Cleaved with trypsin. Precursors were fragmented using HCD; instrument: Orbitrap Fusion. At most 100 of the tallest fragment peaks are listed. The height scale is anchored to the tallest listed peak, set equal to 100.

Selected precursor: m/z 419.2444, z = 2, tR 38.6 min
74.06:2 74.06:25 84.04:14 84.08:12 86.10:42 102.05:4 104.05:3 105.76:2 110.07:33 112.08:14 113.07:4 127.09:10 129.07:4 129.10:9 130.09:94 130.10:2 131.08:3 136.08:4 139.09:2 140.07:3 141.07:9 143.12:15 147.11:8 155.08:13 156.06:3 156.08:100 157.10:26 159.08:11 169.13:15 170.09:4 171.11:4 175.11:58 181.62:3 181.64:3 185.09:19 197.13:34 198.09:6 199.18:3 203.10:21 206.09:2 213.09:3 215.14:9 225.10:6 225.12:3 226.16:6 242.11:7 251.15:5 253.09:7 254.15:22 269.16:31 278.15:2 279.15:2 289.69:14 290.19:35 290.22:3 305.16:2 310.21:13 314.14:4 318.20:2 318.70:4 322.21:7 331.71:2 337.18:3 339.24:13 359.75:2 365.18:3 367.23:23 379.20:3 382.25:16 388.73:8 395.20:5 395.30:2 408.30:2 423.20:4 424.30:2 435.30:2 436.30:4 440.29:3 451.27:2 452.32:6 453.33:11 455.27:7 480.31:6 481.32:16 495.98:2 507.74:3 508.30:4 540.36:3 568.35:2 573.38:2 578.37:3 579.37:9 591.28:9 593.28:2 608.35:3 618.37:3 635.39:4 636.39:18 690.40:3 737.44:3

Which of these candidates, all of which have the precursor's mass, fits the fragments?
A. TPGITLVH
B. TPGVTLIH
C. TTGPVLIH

Option C. Ion types: b and y; matched: 1 for A, 3 for B and 9 for C.

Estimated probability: 0.99
Fragment annotation: y1 (156.08), a2 (175.11), imm(L/I) (86.10), imm(H) (110.07), y2 (269.16), a1 (74.06), int. GPVL (367.23), int. GPV (254.15), b2 (203.10), b2-H2O (185.09), y3 (382.25), y4 (481.32), y5 2+ (289.69), int. PVL (310.21), b3-H2O (242.11), y2-H2O (251.15), y6 (635.39), y5 (578.37), y6 2+ (318.20)